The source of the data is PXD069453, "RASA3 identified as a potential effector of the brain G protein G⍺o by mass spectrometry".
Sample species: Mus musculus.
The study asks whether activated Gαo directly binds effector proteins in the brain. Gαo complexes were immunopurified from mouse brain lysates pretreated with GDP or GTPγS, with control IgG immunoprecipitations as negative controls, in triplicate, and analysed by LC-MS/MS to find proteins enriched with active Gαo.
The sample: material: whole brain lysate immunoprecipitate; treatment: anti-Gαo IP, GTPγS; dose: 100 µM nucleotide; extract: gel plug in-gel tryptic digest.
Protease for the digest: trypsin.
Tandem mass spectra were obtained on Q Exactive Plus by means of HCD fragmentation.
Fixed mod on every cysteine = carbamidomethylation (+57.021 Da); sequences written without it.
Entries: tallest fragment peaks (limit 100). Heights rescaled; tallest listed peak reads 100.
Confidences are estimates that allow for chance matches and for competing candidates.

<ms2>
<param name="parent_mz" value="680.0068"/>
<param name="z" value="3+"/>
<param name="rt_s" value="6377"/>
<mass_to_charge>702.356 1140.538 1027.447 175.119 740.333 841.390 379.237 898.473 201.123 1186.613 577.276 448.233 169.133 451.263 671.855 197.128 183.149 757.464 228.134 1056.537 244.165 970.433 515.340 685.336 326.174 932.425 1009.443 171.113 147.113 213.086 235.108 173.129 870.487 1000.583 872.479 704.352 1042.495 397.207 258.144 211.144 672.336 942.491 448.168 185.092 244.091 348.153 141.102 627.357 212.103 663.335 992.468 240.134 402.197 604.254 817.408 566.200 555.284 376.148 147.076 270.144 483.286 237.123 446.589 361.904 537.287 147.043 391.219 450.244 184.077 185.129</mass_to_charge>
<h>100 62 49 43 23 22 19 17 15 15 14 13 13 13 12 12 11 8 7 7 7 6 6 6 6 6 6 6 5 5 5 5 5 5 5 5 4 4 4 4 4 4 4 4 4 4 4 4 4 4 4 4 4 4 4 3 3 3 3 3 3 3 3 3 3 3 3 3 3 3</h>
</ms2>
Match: AGSKPFNPVLGETYECIR
Estimated probability: 99%
Modifications: only the fixed ones
Molecular formula: C90H140N24O28S
Calculated monoisotopic mass: 2036.9990 Da
Intensity explained: 58%
Order not fixed by the main ion series: A1-N7, P8-V9, C16-I17
Assignments:
- b7, 702.356
- y9, 1140.538
- y8, 1027.447
- y1, 175.119
- y5, 740.333
- y6, 841.390
- b9, 898.473
- y4, 577.276
- y3, 448.233
- internal-PV-CO, 169.133
- internal-PV, 197.128
- y7, 970.433
- b7-NH3, 685.336
- y8-H2O, 1009.443
- internal-LG, 171.113
- a9, 870.487
- internal-NP, 212.103